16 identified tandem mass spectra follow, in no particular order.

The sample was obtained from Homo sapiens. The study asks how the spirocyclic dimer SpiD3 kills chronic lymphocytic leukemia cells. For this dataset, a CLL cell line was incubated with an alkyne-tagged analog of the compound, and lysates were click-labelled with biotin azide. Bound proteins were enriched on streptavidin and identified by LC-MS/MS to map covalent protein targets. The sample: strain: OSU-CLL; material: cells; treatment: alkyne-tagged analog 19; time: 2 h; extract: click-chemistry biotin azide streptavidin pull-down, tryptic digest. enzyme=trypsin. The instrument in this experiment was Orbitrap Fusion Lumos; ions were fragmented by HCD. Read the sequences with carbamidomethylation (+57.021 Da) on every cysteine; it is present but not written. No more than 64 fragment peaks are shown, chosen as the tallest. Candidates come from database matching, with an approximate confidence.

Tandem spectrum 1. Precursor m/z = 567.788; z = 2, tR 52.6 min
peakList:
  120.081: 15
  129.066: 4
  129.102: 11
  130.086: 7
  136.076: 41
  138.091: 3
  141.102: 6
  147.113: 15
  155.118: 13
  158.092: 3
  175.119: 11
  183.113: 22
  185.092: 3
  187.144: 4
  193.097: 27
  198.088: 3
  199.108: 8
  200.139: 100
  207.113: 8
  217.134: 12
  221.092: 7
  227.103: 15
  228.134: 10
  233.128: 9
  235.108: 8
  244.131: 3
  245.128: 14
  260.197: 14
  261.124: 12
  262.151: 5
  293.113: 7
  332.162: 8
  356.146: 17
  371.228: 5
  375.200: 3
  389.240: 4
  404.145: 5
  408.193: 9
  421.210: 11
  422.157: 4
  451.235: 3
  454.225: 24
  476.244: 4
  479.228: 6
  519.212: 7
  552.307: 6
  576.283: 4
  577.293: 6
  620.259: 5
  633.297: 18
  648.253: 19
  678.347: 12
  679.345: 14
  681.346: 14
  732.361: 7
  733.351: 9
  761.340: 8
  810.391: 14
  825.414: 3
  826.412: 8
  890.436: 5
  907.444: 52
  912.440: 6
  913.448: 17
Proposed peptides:
* NLPEEYELK: high
PTMs: none
Calculated monoisotopic mass: 1133.5605 Da
Share of listed intensity explained: 54%
Source protein: DNA mismatch repair protein Msh6 (MSH6, P52701)
Taxon: Homo sapiens
Neutral mass: 1133.561 Da
Ion assignments: 200.139: a2+ | 907.444: y7+ | 136.076: imm(Y) | 454.225: b4+ | 648.253: internal PEEYE | 356.146: internal PEE | 227.103: internal PE | 147.113: y1+ | 810.391: y6+ | 681.346: y5+ | 260.197: y2+ | 129.102: y1-H2O+ | 228.134: b2+ | 761.340: internal PEEYEL | 199.108: internal PE-CO | 293.113: internal EY | 519.212: internal PEEY | 130.086: y1-NH3+ | 552.307: y4+ | 371.228: y3-H2O+ | 404.145: internal EEY-H2O | 422.157: internal EEY | 389.240: y3+

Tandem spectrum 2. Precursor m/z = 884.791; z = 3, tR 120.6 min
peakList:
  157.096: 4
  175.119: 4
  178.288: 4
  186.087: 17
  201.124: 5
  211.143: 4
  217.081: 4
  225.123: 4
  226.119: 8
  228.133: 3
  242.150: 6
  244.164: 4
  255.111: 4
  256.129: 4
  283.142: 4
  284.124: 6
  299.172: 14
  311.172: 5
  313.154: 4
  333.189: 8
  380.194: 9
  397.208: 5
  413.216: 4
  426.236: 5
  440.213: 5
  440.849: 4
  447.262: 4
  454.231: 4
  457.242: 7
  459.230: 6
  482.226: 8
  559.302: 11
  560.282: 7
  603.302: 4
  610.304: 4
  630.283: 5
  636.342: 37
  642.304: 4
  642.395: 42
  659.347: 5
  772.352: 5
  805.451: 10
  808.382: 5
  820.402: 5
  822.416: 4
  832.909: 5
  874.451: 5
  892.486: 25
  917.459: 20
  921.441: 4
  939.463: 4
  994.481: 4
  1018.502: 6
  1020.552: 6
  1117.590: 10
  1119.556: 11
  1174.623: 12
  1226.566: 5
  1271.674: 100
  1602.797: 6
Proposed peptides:
* ANLASPTPADIGSSVPGPQSYPIVTGR: fairly high
PTMs: none
Calculated monoisotopic mass: 2651.3555 Da
Share of listed intensity explained: 69%
Source protein: Paired box protein Pax-5 (PAX5, Q02548)
Taxon: Homo sapiens
Neutral mass: 2651.351 Da
Ion assignments: 1271.674: y12+ | 642.395: y6+ | 636.342: y12++ | 892.486: y8+ | 186.087: b2+ | 299.172: b3+ | 1174.623: y11+ | 559.302: y10++ | 805.451: y7+ | 1117.590: y10+ | 380.194: internal PGPQ | 482.226: internal PTPAD | 226.119: internal PQ | 333.189: y3+ | 457.242: b5+ | 284.124: internal PAD | 1020.552: y9+ | 397.208: internal PADI | 440.213: b5-NH3+ | 201.124: internal VT | 921.441: b10-NH3+ | 175.119: y1+ | 283.142: internal GPQ | 211.143: internal PI | 256.129: internal ASP | 313.154: internal PQS | 454.231: internal PADIG | 228.133: internal NL

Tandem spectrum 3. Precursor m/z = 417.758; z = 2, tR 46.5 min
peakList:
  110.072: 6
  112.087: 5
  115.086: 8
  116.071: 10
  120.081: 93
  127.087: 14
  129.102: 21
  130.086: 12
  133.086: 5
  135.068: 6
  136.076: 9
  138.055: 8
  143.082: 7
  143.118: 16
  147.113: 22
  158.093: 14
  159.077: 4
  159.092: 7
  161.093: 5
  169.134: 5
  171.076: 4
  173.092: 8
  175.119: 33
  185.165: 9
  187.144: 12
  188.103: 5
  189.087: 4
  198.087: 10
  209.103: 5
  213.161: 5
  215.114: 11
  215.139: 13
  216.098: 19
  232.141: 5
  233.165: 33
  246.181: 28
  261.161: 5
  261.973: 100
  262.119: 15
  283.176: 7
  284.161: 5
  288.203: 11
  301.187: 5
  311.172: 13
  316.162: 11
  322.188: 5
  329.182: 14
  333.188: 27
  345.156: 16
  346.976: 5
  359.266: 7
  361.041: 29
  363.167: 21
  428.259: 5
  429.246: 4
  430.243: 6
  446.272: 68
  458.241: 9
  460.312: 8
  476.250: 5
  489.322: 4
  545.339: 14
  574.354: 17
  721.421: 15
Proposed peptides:
* LFNTIVK: high
PTMs: none
Calculated monoisotopic mass: 833.5011 Da
Share of listed intensity explained: 36%
Source protein: Ras GTPase-activating protein 2 (RASA2, Q15283)
Taxon: Homo sapiens
Neutral mass: 833.501 Da
Ion assignments: 120.081: imm(F) | 233.165: a2+ | 246.181: y2+ | 147.113: y1+ | 363.167: internal FNT | 129.102: y1-H2O+ | 574.354: y5+ | 345.156: internal FNT-H2O | 721.421: y6+ | 329.182: internal NTI | 311.172: internal NTI-H2O | 130.086: y1-NH3+ | 458.241: b4-H2O+ | 460.312: y4+ | 359.266: y3+ | 476.250: b4+ | 261.161: b2+

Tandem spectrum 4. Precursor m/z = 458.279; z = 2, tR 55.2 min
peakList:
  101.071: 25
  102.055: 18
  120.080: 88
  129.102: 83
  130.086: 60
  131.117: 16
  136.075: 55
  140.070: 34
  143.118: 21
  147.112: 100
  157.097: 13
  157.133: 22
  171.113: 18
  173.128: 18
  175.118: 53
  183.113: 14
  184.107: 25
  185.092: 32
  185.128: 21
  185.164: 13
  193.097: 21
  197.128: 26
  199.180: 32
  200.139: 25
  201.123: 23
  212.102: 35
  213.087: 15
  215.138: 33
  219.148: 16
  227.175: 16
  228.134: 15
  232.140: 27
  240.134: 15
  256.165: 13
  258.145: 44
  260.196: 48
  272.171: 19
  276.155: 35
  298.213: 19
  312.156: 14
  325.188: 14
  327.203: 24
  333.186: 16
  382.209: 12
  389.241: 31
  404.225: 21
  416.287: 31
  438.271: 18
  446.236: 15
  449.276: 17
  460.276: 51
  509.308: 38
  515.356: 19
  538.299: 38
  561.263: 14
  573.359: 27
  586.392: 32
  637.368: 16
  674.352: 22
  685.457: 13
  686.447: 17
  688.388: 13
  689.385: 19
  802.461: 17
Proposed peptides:
* QTLLALEK: high
PTMs: none
Calculated monoisotopic mass: 914.5437 Da
Share of listed intensity explained: 37%
Source protein: Mitotic checkpoint serine/threonine-protein kinase BUB1 beta (BUB1B, O60566)
Taxon: Homo sapiens
Neutral mass: 914.543 Da
Ion assignments: 147.112: y1+ | 129.102: y1-H2O+ | 130.086: y1-NH3+ | 460.276: y4+ | 258.145: y2-H2O+ | 509.308: b5-H2O+ | 212.102: b2-H2O+ | 276.155: y2+ | 389.241: y3+ | 573.359: y5+ | 101.071: a1+ | 298.213: internal LLA | 438.271: b4-H2O+ | 102.055: imm(E) | 449.276: precursor-H2O++ | 686.447: y6+ | 213.087: b2-NH3+ | 325.188: b3-H2O+

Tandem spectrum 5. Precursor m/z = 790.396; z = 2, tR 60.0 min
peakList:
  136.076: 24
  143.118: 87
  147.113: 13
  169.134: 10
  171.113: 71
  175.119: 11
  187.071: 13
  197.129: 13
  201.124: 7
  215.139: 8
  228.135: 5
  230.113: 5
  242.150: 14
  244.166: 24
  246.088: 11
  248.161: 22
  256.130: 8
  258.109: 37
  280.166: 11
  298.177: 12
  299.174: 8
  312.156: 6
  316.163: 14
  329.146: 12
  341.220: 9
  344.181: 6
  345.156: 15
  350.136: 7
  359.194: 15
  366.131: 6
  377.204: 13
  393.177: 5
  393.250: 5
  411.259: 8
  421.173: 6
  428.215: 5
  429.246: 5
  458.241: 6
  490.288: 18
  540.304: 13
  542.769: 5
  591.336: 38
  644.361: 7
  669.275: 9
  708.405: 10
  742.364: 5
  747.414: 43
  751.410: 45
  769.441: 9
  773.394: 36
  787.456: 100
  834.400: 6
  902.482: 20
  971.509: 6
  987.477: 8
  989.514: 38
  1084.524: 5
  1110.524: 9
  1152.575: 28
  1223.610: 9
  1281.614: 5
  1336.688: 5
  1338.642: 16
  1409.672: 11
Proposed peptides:
* AVAGEYSDPVTLETK: high
PTMs: none
Calculated monoisotopic mass: 1578.7777 Da
Share of listed intensity explained: 69%
Source protein: FSD1-like protein (FSD1L, Q9BXM9)
Taxon: Homo sapiens
Neutral mass: 1578.777 Da
Ion assignments: 787.456: y7+ | 143.118: a2+ | 171.113: b2+ | 989.514: y9+ | 591.336: y5+ | 258.109: internal AGE | 1152.575: y10+ | 136.076: imm(Y) | 248.161: y2+ | 902.482: y8+ | 490.288: y4+ | 1338.642: y12+ | 359.194: y3-H2O+ | 242.150: b3+ | 147.113: y1+ | 540.304: internal PVTLE | 197.129: internal PV | 187.071: internal GE | 377.204: y3+ | 298.177: internal PVT | 1409.672: y13+ | 280.166: internal PVT-H2O | 169.134: internal PV-CO | 769.441: y7-H2O+ | 215.139: internal TL | 299.174: b4+ | 411.259: internal PVTL | 201.124: internal VT | 350.136: internal GEY | 421.173: internal AGEY | 344.181: internal TLE | 971.509: y9-H2O+ | 312.156: internal DPV | 366.131: internal YSD | 428.215: b5+ | 228.135: internal VAG | 1281.614: y11+

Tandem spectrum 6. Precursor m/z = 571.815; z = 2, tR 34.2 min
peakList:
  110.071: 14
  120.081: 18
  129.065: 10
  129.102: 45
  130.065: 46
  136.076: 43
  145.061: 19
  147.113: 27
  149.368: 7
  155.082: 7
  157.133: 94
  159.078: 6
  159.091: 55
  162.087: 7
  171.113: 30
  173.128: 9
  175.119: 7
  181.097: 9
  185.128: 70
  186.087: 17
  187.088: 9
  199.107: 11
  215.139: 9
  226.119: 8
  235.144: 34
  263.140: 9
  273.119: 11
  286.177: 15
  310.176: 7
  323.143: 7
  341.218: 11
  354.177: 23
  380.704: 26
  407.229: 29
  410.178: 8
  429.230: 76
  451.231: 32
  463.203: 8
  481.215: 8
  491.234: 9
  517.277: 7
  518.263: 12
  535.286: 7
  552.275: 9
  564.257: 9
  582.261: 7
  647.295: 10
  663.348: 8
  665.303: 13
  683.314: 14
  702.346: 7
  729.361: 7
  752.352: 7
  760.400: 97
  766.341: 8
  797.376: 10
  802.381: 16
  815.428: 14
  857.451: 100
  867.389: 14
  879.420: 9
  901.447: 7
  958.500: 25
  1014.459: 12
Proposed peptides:
* AITPPQQPYK: high
PTMs: none
Calculated monoisotopic mass: 1141.6132 Da
Share of listed intensity explained: 61%
Source protein: Cyclin-dependent kinase 12 (CDK12, Q9NYV4)
Taxon: Homo sapiens
Neutral mass: 1141.615 Da
Ion assignments: 857.451: y7+ | 760.400: y6+ | 157.133: a2+ | 429.230: y7++ | 185.128: b2+ | 129.102: y1-H2O+ | 136.076: imm(Y) | 451.231: internal PPQQ | 171.113: internal TP-CO | 407.229: y3+ | 147.113: y1+ | 380.704: y6++ | 958.500: y8+ | 354.177: internal PQQ | 286.177: b3+ | 518.263: y4-NH3+ | 199.107: internal TP | 181.097: internal TP-H2O | 215.139: internal IT | 663.348: y5+ | 226.119: internal PQ | 535.286: y4+ | 310.176: y2+ | 517.277: y4-H2O+

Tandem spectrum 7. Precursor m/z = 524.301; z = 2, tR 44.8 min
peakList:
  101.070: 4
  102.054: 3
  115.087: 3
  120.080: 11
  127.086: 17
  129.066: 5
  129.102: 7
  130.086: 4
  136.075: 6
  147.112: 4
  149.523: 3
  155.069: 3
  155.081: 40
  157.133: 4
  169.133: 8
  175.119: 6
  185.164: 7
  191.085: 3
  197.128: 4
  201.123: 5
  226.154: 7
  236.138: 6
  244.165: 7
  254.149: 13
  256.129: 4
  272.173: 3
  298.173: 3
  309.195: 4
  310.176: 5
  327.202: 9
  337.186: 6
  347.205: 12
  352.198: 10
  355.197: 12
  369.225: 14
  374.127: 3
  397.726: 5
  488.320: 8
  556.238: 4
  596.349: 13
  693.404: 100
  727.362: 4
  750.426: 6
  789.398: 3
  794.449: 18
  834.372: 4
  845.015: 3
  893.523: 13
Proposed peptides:
* GPVTPGGLPPR: high
PTMs: none
Calculated monoisotopic mass: 1046.5873 Da
Share of listed intensity explained: 73%
Source protein: Cleavage stimulation factor subunit 2 tau variant (CSTF2T, Q9H0L4)
Taxon: Homo sapiens
Neutral mass: 1046.587 Da
Ion assignments: 693.404: y7+ | 155.081: b2+ | 794.449: y8+ | 127.086: a2+ | 369.225: y3+ | 254.149: b3+ | 596.349: y6+ | 893.523: y9+ | 355.197: b4+ | 347.205: y7++ | 352.198: y3-NH3+ | 327.202: a4+ | 169.133: internal PV-CO | 226.154: a3+ | 236.138: b3-H2O+ | 175.119: y1+ | 337.186: b4-H2O+ | 397.726: y8++ | 201.123: internal VT | 256.129: internal TPG | 197.128: internal PV | 298.173: internal PVT | 272.173: y2+

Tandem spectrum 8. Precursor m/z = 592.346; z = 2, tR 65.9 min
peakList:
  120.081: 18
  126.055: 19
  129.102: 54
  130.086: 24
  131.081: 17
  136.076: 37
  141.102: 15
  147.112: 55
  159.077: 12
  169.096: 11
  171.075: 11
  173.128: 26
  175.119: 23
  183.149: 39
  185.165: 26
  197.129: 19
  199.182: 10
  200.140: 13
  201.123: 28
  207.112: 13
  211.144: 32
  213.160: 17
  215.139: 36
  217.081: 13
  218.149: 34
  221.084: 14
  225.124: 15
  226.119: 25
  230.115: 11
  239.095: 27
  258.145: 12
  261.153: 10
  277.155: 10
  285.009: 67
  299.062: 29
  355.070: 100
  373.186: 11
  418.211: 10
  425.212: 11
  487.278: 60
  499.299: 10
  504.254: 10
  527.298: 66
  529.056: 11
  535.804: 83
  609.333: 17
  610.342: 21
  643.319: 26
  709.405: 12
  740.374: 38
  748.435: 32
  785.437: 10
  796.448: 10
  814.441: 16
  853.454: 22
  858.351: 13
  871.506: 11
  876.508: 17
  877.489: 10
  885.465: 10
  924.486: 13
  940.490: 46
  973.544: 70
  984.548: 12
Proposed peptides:
* IPPQFAQAIAK: high
PTMs: none
Calculated monoisotopic mass: 1182.6761 Da
Share of listed intensity explained: 38%
Source protein: Kelch repeat and BTB domain-containing protein 8 (KBTBD8, Q8NFY9)
Taxon: Homo sapiens
Neutral mass: 1182.677 Da
Ion assignments: 535.804: y10++ | 973.544: y9+ | 487.278: y9++ | 147.112: y1+ | 129.102: y1-H2O+ | 183.149: a2+ | 218.149: y2+ | 211.144: b2+ | 748.435: y7+ | 201.123: y2-NH3+ | 643.319: internal PQFAQA | 130.086: y1-NH3+ | 853.454: b8+ | 120.081: imm(F) | 200.140: y2-H2O+ | 373.186: internal PQF | 418.211: internal FAQA

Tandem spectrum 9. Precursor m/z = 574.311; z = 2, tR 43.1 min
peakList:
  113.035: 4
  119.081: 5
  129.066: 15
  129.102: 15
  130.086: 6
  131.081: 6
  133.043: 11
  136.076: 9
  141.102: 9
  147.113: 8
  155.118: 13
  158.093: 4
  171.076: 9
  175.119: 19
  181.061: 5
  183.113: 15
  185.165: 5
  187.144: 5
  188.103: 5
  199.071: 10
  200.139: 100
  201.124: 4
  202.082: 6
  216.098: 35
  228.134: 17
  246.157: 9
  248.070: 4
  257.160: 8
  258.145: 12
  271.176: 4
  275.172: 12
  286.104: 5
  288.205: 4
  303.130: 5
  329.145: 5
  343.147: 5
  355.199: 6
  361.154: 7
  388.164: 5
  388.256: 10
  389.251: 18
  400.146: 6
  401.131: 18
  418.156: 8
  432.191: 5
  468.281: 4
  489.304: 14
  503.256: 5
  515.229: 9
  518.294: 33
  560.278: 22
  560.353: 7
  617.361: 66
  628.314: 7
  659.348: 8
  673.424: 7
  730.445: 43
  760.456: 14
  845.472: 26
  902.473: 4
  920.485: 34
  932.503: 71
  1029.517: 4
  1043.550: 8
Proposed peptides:
* NICSLATIQK: high
PTMs: only the fixed ones
Calculated monoisotopic mass: 1146.6067 Da
Share of listed intensity explained: 33%
Source protein: WD repeat domain phosphoinositide-interacting protein 2 (WIPI2, Q9Y4P8)
Taxon: Homo sapiens
Neutral mass: 1146.607 Da
Ion assignments: 200.139: a2+ | 920.485: y8+ | 228.134: b2+ | 129.102: y1-H2O+ | 489.304: y4+ | 760.456: y7+ | 258.145: y2-NH3+ | 275.172: y2+ | 133.043: imm(C(cam)) | 388.256: y3+ | 147.113: y1+ | 257.160: y2-H2O+ | 361.154: internal ICS | 673.424: y6+ | 130.086: y1-NH3+ | 388.164: b3+ | 432.191: internal CSLA | 902.473: y8-H2O+

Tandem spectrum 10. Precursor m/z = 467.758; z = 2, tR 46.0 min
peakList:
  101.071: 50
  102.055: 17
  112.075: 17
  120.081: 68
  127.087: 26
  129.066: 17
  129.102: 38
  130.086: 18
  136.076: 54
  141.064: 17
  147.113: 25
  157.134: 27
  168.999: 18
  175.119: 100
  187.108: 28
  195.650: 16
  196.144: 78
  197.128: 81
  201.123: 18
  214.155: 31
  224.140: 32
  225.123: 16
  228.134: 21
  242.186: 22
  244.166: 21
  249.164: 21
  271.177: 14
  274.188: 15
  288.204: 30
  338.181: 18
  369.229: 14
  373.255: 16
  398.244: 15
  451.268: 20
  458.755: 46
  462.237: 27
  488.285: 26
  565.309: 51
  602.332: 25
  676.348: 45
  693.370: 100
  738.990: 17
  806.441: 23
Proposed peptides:
* QLQNYLR: high
PTMs: none
Calculated monoisotopic mass: 933.5032 Da
Share of listed intensity explained: 44%
Source protein: Sorting nexin-29 (SNX29, Q8TEQ0)
Taxon: Homo sapiens
Neutral mass: 933.501 Da
Ion assignments: 175.119: y1+ | 693.370: y5+ | 136.076: imm(Y) | 565.309: y4+ | 101.071: a1+ | 458.755: precursor-H2O++ | 676.348: y5-NH3+ | 224.140: b2-H2O+ | 214.155: a2+ | 288.204: y2+ | 806.441: y6+ | 451.268: y3+ | 225.123: b2-NH3+ | 271.177: y2-NH3+

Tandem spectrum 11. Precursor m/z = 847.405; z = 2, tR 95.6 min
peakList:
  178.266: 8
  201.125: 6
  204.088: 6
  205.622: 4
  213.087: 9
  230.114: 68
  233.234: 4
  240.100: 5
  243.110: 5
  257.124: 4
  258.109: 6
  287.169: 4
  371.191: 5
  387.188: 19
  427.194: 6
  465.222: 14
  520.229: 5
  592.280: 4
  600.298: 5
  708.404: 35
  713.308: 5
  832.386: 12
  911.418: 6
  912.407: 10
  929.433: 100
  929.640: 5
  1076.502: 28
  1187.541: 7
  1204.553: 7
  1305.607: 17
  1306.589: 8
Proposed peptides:
* TSSLTQFPPSQSEER: fairly high
PTMs: none
Calculated monoisotopic mass: 1692.7955 Da
Share of listed intensity explained: 69%
Source protein: Ran-binding protein 3 (RANBP3, Q9H6Z4)
Taxon: Homo sapiens
Neutral mass: 1692.795 Da
Ion assignments: 929.433: y8+ | 230.114: internal TQ | 1076.502: y9+ | 1305.607: y11+ | 465.222: y8++ | 832.386: y7+ | 912.407: y8-NH3+ | 1187.541: y10-NH3+ | 1204.553: y10+ | 258.109: b3-H2O+ | 201.125: internal SL | 911.418: y8-H2O+ | 520.229: y4+ | 600.298: b6-H2O+ | 371.191: b4-H2O+

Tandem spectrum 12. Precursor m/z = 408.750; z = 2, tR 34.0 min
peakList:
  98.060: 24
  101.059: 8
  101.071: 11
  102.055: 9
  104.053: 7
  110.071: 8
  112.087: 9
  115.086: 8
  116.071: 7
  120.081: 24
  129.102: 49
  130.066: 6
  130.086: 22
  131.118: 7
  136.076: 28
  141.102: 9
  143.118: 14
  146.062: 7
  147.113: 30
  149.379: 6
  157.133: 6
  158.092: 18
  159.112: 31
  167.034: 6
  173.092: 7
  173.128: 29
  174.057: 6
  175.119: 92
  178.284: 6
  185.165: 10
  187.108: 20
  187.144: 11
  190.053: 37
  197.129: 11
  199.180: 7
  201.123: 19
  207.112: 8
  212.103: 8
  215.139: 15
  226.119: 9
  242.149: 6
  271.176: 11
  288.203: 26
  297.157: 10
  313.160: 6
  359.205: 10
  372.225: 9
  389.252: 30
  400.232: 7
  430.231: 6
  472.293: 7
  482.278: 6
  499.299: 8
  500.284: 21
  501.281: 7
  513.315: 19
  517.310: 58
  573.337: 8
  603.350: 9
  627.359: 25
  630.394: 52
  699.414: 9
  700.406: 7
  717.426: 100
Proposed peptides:
* VSLQTLR: high
PTMs: none
Calculated monoisotopic mass: 815.4865 Da
Share of listed intensity explained: 55%
Source protein: Isoform 3 of General transcription factor 3C polypeptide 5 (GTF3C5, Q9Y5Q8-3)
Taxon: Homo sapiens
Neutral mass: 815.485 Da
Ion assignments: 717.426: y6+ | 175.119: y1+ | 517.310: y4+ | 630.394: y5+ | 159.112: a2+ | 389.252: y3+ | 173.128: internal SL-CO | 288.203: y2+ | 500.284: y4-NH3+ | 187.108: b2+ | 201.123: internal SL | 158.092: y1-NH3+ | 215.139: internal TL | 187.144: internal TL-CO | 197.129: internal TL-H2O | 101.071: imm(Q) | 271.176: y2-NH3+ | 372.225: y3-NH3+ | 699.414: y6-H2O+ | 112.087: imm(R-NH3) | 499.299: y4-H2O+ | 700.406: y6-NH3+ | 242.149: internal LQ | 430.231: internal SLQT

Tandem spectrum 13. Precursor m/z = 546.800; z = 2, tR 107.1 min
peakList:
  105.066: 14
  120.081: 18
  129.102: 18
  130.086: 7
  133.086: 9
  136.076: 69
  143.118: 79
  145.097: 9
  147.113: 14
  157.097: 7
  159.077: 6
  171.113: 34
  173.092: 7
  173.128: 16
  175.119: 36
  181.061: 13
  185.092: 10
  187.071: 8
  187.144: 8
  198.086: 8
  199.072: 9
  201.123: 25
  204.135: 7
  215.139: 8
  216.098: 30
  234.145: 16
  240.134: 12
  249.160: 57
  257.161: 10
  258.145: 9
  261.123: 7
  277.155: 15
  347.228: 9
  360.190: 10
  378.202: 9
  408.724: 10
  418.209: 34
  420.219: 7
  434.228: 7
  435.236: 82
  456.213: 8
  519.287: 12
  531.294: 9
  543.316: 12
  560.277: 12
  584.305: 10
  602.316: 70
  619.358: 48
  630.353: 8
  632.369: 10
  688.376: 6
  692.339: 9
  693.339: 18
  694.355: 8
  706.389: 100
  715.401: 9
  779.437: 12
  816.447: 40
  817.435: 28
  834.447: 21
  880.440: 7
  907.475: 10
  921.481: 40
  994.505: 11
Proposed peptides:
* YITLPAGTEK: high
PTMs: none
Calculated monoisotopic mass: 1091.5863 Da
Share of listed intensity explained: 30%
Source protein: Rho GTPase-activating protein 4 (ARHGAP4, P98171)
Taxon: Homo sapiens
Neutral mass: 1091.585 Da
Ion assignments: 602.316: y6+ | 136.076: imm(Y) | 249.160: a2+ | 816.447: y8+ | 817.435: b8+ | 129.102: y1-H2O+ | 277.155: b2+ | 147.113: y1+ | 360.190: b3-H2O+ | 584.305: y6-H2O+ | 408.724: y8++ | 715.401: y7+ | 258.145: y2-H2O+ | 378.202: b3+ | 456.213: internal PAGTE | 434.228: y4+ | 130.086: y1-NH3+

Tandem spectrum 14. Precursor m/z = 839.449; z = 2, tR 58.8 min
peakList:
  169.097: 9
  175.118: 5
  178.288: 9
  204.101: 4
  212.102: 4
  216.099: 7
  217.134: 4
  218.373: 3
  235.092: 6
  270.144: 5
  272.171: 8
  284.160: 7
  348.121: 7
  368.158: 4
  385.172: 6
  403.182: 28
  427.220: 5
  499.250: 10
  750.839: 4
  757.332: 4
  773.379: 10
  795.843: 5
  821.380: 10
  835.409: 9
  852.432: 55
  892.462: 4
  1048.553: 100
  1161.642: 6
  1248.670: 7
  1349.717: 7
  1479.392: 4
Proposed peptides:
* ISQTSLPVPGPGSGPQR: fairly high
PTMs: none
Calculated monoisotopic mass: 1676.8846 Da
Share of listed intensity explained: 59%
Source protein: Isoform 2 of Ribosomal protein S6 kinase alpha-1 (RPS6KA1, Q15418-2)
Taxon: Homo sapiens
Neutral mass: 1676.883 Da
Ion assignments: 1048.553: y11+ | 852.432: y9+ | 499.250: b5-H2O+ | 835.409: y9-NH3+ | 1248.670: y13+ | 216.099: internal SQ | 1349.717: y14+ | 1161.642: y12+ | 175.118: y1+ | 212.102: internal GPG

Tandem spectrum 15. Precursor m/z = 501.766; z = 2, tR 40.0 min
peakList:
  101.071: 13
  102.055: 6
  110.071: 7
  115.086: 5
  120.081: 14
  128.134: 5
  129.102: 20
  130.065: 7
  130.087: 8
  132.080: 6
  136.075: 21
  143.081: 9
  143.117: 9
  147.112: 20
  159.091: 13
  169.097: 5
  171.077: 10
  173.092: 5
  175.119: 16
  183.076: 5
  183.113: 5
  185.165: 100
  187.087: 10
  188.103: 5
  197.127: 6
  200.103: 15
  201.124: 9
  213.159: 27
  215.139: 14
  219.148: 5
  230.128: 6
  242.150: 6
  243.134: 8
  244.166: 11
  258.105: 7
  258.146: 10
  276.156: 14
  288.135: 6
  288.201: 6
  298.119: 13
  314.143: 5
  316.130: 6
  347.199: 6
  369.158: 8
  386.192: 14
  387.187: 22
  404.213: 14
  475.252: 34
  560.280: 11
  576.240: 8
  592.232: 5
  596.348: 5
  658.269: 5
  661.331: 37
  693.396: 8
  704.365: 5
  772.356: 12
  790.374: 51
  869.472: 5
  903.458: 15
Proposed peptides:
* VLEWAQEK: high
PTMs: none
Calculated monoisotopic mass: 1001.5182 Da
Share of listed intensity explained: 63%
Source protein: Protein FAM118B (FAM118B, Q9BPY3)
Taxon: Homo sapiens
Neutral mass: 1001.517 Da
Ion assignments: 185.165: a2+ | 790.374: y6+ | 661.331: y5+ | 475.252: y4+ | 213.159: b2+ | 387.187: y3-NH3+ | 129.102: y1-H2O+ | 147.112: y1+ | 903.458: y7+ | 200.103: internal AQ | 215.139: internal LE-CO | 276.156: y2+ | 404.213: y3+ | 298.119: internal EW-H2O | 101.071: imm(Q) | 159.091: imm(W) | 772.356: y6-H2O+ | 258.146: y2-H2O+ | 130.087: y1-NH3+ | 243.134: internal LE | 102.055: imm(E) | 316.130: internal EW | 288.135: internal EW-CO

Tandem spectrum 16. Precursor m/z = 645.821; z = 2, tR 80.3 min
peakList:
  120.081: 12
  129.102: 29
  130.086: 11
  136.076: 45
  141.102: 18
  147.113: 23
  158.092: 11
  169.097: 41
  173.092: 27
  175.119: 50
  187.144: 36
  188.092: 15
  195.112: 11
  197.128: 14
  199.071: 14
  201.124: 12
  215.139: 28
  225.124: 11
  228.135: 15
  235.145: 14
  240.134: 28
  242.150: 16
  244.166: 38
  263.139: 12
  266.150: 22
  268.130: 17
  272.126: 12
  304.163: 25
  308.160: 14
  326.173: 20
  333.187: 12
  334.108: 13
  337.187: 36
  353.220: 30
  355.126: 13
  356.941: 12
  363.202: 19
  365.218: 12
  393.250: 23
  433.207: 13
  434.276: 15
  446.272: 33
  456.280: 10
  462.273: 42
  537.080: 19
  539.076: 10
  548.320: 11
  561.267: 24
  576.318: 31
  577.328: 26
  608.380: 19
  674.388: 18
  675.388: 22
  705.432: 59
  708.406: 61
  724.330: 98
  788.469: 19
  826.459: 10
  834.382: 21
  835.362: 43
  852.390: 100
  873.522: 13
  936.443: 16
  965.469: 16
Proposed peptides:
* (-17.03)-QLTIQYQEER: high
PTMs: cyclisation to pyroglutamate on the N-terminus
Calculated monoisotopic mass: 1289.6252 Da
Share of listed intensity explained: 32%
Source protein: Tyrosine-protein phosphatase non-receptor type 7 (PTPN7, P35236)
Taxon: Homo sapiens
Neutral mass: 1289.627 Da
Ion assignments: 852.390: y6+ | 724.330: y5+ | 175.119: y1+ | 136.076: imm(Y) | 835.362: y6-NH3+ | 304.163: y2+ | 561.267: y4+ | 834.382: y6-H2O+ | 326.173: b3+ | 965.469: y7+ | 197.128: a2+ | 308.160: b3-H2O+ | 433.207: y3+ | 225.124: b2+ | 158.092: y1-NH3+